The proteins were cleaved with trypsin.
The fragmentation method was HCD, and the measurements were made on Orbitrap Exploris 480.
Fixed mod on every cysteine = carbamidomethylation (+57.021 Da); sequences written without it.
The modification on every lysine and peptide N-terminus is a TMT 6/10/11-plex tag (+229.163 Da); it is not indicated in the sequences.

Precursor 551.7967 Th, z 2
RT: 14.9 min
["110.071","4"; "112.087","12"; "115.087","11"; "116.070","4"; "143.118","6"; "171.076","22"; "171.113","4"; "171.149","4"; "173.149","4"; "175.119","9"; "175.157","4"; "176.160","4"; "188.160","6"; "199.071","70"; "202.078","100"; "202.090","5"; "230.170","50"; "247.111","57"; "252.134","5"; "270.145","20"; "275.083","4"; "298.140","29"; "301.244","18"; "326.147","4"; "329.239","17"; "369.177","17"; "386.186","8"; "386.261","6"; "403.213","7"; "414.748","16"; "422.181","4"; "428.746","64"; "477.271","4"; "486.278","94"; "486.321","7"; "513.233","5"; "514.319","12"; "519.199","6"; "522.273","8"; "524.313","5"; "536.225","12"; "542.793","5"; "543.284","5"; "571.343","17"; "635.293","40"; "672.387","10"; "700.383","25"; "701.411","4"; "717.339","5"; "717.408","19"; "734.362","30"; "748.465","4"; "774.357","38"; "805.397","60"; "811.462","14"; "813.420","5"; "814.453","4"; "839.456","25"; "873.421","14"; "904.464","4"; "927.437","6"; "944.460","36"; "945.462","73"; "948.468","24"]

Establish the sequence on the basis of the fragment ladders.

Since the precursor at m/z 551.7967 has charge 2+, its neutral mass is 1101.579 Da.

Stepping through the y ions from the C-terminus, beginning from water plus a proton (19.018):
y2 247.111: +228.093 = a gap consistent with D + L/I, or E + V, or M + P, or N + N
y3 403.213: +156.102 = R
y? 717.339: +314.126 = a gap consistent with Q + W
y? 774.357: +57.018 = G
MH+ - last y ion: 328.23 = V with the terminal +229.16

b series, read from the N-terminus, starting from a proton (1.007):
b1 329.239: +328.232 = V with the terminal +229.16
b2 386.261: +57.022 = G
b3 514.319: +128.058 = Q
b4 571.343: +57.024 = G
b5 700.383: +129.040 = E
Delta (MH+ - H2O - last b): 384.19 = a gap that this step does not resolve

Partial sequence: VGQGER[gap 228.093].

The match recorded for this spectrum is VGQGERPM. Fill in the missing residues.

228.093: PM, 228.093 by calculation
Whole peptide: calculated 1101.580 Da, measured 1101.579.

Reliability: firm
Fragment matches: 247.11 -> y2, 403.21 -> y3, 717.34 -> y6, 774.36 -> y7, 329.24 -> b1, 386.26 -> b2, 514.32 -> b3, 571.34 -> b4, 700.38 -> b5, 428.75 -> b6^2, 477.27 -> b7^2, 386.19 -> y3-NH3, 839.46 -> b6-NH3, 301.24 -> a1, 486.32 -> a3, 672.39 -> a5, 542.79 -> prec-H2O^2, 543.28 -> prec-NH3^2, 112.09 -> imm. R-NH3, 230.17 -> whole tag